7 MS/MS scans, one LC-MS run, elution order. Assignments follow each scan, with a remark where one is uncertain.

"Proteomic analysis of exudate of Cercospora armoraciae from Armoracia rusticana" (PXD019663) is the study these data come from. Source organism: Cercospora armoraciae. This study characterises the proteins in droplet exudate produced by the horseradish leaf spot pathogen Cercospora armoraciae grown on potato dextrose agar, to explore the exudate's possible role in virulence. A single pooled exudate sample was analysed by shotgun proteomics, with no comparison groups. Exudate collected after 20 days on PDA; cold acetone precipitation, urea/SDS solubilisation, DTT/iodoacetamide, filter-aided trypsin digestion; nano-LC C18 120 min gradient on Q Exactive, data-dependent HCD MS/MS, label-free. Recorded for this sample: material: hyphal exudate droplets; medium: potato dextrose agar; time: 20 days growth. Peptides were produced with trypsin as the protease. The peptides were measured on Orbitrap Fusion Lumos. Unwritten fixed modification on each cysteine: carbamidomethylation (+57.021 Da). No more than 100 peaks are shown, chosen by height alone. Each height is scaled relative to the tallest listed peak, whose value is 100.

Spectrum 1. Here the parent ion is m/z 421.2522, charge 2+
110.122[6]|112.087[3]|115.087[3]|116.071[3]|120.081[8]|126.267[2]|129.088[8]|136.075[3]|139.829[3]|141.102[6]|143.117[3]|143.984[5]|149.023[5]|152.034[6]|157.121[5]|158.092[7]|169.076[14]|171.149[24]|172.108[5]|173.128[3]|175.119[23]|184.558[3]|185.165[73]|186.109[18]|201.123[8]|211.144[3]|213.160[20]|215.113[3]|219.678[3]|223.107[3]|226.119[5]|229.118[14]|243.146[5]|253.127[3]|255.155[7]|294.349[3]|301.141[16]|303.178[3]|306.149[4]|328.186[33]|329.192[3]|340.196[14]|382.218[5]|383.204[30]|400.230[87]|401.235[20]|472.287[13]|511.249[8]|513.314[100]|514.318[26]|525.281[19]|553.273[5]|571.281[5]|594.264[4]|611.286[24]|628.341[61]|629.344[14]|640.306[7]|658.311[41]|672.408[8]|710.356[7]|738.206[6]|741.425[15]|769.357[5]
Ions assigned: 513.314 (y5); 400.230 (y4); 185.165 (a2); 628.341 (y6); 328.186 (b3); 383.204 (y4-NH3); 514.318 (y5 13C); 175.119 (y1); 213.160 (b2); 401.235 (y4 13C); 741.425 (y7); 229.118 (int(LD)); 629.344 (y6 13C); 201.123 (int(LD-CO)); 158.092 (y1-NH3); 382.218 (y4-H2O); 226.119 (int(PAG)); 303.178 (y3); 329.192 (b3 13C); 112.087 (immonium R-NH3); 211.144 (int(LP)); 215.113 (y2-NH3)
Peptide call: VLDLPAGR as its M+1 isotope (0.99)
Modifications: none | Calculated mass: 839.4865 Da | Measured neutral mass: 840.490 Da (M+1 peak)

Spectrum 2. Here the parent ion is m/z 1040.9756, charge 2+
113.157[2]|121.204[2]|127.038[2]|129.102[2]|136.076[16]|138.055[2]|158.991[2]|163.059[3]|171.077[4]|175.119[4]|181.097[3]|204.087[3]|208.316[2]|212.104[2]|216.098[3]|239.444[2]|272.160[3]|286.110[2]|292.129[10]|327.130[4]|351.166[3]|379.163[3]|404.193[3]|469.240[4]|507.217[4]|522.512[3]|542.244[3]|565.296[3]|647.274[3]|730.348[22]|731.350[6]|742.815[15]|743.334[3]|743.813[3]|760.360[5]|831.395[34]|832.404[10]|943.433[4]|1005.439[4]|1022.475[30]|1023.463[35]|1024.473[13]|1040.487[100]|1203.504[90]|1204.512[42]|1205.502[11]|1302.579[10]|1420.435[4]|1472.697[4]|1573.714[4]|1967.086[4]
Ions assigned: 1203.504 (y12); 1204.512 (y12 13C); 831.395 (y9); 730.348 (y8); 136.076 (immonium Y); 832.404 (y9 13C); 292.129 (int(YQ)); 1302.579 (y13); 731.350 (y8 13C); 760.360 (b8-H2O); 175.119 (y1); 507.217 (b5); 1472.697 (y15); 1573.714 (y16); 272.160 (int(TGL)); 647.274 (b7-H2O); 351.166 (a4); 216.098 (b3); 379.163 (b4); 404.193 (y4)
Peptide call: SGAYQTGLVPCDTPGTAGGDR as its M+1 isotope (0.99)
Modifications: only the fixed ones | Calculated mass: 2078.9327 Da | Measured neutral mass: 2079.937 Da (M+1 peak)

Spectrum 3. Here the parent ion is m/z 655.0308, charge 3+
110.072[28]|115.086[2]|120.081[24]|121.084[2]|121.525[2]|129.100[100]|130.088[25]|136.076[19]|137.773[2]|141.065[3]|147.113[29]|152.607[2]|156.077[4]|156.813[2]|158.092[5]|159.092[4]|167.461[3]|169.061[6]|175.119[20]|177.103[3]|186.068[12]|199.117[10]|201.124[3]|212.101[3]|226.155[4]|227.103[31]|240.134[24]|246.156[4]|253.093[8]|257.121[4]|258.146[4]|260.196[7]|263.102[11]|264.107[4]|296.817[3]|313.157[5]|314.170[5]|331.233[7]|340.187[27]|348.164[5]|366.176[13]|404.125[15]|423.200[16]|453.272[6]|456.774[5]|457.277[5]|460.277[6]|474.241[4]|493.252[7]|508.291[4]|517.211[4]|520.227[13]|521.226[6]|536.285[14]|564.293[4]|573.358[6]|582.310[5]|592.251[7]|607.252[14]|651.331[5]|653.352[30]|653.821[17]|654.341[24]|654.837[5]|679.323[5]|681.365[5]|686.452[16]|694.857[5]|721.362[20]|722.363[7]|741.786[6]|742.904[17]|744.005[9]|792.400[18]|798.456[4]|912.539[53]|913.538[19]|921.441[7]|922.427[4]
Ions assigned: 129.100 (y1-H2O); 912.539 (y8); 653.352 (int(PELIEA)); 147.113 (y1); 110.072 (immonium H); 340.187 (int(PEL)); 130.088 (y1-NH3); 721.362 (b7); 913.538 (y8 13C); 792.400 (b8); 423.200 (b4); 686.452 (y6); 536.285 (b5); 366.176 (b3); 260.196 (y2); 722.363 (b7 13C); 921.441 (b9); 331.233 (y3); 453.272 (int(PELI)); 460.277 (y4); 573.358 (y5); 694.857 (b13++); 348.164 (b3-H2O); 456.774 (y8++); 457.277 (y8++ 13C); 582.310 (int(PELIE)); 314.170 (int(IEA)); 798.456 (y15++); 508.291 (a5); 201.124 (a2); 212.101 (b4++)
Peptide call: IDHGLNAAEKPELIEAIK as its M+2 isotope (0.99)
Modifications: none | Calculated mass: 1960.0629 Da | Measured neutral mass: 1962.071 Da (M+2 peak)

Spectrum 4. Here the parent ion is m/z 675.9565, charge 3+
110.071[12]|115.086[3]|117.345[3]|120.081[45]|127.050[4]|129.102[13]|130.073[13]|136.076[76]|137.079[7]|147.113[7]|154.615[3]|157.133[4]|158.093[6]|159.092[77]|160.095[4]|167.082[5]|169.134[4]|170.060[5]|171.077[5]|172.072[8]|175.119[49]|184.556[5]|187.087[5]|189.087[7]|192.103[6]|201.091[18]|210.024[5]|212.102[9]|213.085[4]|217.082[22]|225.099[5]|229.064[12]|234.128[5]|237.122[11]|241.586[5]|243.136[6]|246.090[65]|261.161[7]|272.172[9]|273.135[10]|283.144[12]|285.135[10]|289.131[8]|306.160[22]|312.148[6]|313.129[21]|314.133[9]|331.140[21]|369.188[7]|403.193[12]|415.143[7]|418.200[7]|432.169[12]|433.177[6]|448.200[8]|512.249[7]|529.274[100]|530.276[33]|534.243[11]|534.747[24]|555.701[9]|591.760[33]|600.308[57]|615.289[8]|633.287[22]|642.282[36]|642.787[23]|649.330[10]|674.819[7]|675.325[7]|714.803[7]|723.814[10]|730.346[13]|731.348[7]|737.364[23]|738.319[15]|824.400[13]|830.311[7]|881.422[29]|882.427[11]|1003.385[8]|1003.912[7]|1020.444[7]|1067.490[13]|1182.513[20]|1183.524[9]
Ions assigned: 529.274 (y5); 159.092 (immonium W); 136.076 (immonium Y); 246.090 (b2); 600.308 (y6); 175.119 (y1); 120.081 (immonium F); 642.282 (y13++); 530.276 (y5 13C); 591.760 (y12++); 881.422 (y9); 534.747 (y11++ 13C); 737.364 (y7); 642.787 (y13++ 13C); 217.082 (int(TN(deam))); 1182.513 (y12); 824.400 (y8); 1067.490 (y11); 432.169 (b3); 229.064 (b2-NH3); 110.071 (immonium H); 534.243 (y11++); 882.427 (y9 13C); 723.814 (y14++); 1183.524 (y12 13C); 448.200 (int(NWF)); 512.249 (y5-NH3); 189.087 (int(TN(deam)-CO)); 369.188 (y7++); 137.079 (immonium Y 13C); 415.143 (b3-NH3); 714.803 (y14-H2O++); 433.177 (b3 13C); 158.093 (y1-NH3); 225.099 (int(SH)); 160.095 (immonium W 13C)
Peptide call: MNWFYTN(deam)GEGSHAPAGER as its M+1 isotope (0.90)
Modifications: deamidation on N7 | Calculated mass: 2023.8483 Da | Measured neutral mass: 2024.848 Da (M+1 peak)

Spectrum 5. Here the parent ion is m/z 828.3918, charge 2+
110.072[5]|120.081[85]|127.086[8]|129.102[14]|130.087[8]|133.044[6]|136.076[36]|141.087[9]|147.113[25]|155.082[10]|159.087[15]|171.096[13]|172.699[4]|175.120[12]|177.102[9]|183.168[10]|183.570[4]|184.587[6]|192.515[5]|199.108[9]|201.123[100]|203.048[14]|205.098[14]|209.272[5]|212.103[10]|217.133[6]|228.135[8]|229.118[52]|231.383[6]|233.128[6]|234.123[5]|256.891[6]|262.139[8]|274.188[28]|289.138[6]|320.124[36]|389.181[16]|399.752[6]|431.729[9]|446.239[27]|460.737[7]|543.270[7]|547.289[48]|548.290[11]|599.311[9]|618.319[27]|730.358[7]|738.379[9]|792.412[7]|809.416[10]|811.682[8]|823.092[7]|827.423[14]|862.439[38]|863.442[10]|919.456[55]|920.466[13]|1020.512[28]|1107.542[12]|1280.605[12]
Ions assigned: 201.123 (a2); 120.081 (immonium F); 919.456 (y10); 229.118 (b2); 547.289 (y6); 862.439 (y9); 320.124 (int(FGN(deam))); 1020.512 (y11); 618.319 (y7); 446.239 (y5); 147.113 (y1); 129.102 (y1-H2O); 205.098 (int(FG)); 920.466 (y10 13C); 1107.542 (y12); 548.290 (y6 13C); 155.082 (int(GP)); 863.442 (y9 13C); 177.102 (int(FG-CO)); 431.729 (y9++); 127.086 (int(GP-CO)); 130.087 (y1-NH3)
Peptide call: DIFGN(deam)STGPFATGGNAK as its M+1 isotope (0.85) or anything else (0.15)
Modifications: deamidation on N5 | Calculated mass: 1653.7635 Da | Measured neutral mass: 1654.769 Da (M+1 peak)

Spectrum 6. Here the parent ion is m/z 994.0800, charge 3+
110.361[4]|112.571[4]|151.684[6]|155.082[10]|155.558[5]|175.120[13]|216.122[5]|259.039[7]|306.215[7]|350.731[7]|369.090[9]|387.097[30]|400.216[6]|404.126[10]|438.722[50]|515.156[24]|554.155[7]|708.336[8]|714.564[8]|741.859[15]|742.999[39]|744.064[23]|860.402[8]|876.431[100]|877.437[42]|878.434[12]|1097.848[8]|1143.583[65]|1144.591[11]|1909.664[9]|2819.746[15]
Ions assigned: 876.431 (y7); 1143.583 (y10); 438.722 (y7++); 877.437 (y7 13C); 387.097 (b3-NH3); 515.156 (b4-NH3); 741.859 (y13-NH3++); 175.120 (y1); 878.434 (y7 13C2); 1144.591 (y10 13C); 404.126 (b3); 155.082 (int(PG)); 708.336 (y5)
Peptide call: CDQQFDDDDNNNN(deam)LQPGIPANQQYR (0.15) or CDQQFDDDDNNN(deam)NLQPGIPANQQYR (0.10) or CDQQFDDDDNN(deam)NNLQPGIPANQQYR (0.10) or CDQQFDDDDN(deam)NNNLQPGIPANQQYR (0.10) or anything else (0.55)
Measured neutral mass: 2979.218 Da

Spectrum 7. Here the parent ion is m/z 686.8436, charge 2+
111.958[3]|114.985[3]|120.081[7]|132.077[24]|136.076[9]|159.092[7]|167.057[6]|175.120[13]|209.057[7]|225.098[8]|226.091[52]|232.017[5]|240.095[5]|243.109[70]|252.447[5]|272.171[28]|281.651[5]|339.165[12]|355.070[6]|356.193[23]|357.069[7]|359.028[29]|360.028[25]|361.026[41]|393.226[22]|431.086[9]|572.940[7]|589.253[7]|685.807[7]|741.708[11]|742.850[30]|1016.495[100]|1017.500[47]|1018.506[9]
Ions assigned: 1016.495 (y8); 243.109 (b2); 1017.500 (y8 13C); 356.193 (b3); 393.226 (y3); 175.120 (y1); 339.165 (b3-NH3); 1018.506 (y8 13C2); 225.098 (b2-H2O); 159.092 (immonium W); 120.081 (immonium F)
Peptide call: NQIPQWPDFAR as its M+1 isotope (0.65) or anything else (0.35)
Measured neutral mass: 1371.673 Da (M+1 peak)